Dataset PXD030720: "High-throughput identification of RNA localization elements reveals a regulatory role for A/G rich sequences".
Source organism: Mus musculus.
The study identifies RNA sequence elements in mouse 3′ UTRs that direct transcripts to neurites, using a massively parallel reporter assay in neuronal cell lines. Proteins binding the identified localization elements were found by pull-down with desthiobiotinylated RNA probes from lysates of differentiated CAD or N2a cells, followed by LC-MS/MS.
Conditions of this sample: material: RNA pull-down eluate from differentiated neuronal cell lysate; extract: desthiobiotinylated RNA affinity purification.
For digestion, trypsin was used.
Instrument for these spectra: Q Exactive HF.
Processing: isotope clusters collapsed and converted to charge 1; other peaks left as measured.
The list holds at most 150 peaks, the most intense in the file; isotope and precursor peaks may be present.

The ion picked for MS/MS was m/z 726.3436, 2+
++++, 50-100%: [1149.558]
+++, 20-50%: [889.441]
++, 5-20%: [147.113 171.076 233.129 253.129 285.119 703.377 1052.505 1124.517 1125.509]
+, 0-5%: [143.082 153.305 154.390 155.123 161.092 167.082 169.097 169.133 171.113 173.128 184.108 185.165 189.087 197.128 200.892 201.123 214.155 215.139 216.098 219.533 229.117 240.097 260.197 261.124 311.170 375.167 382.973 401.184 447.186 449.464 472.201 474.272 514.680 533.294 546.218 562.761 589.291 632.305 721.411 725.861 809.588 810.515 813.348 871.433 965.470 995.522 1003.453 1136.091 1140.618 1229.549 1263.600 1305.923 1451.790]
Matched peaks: 147.113 is y1+, 161.092 is a2+, 171.076 is b2-H2O+, 189.087 is b2+, 216.098 is int TN, 233.129 is int PY-CO, 260.197 is y2+, 261.124 is int PY, 285.119 is b3-H2O+, 375.167 is int NPY, 447.186 is int PYGE, 546.218 is b5-NH3+, 632.305 is y10++, 703.377 is y5+, 871.433 is y7-H2O+, 889.441 is y7+, 1052.505 is y8+, 1149.558 is y9+, 1263.600 is y10+
Sequence: STNPYGEWQEIK
Estimated confidence: 0.99
Runners-up: none
Molecular formula: C65H94N16O22; Mass error: -0.1 ppm; Intensity explained: 67%; Bonds covered: 7 of 11; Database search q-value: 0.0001; Protein match: WW domain-binding protein 4 (Wbp4, Q61048); Residues: 291-302; Organism: Mus musculus; Precursor neutral mass: 1450.673 Da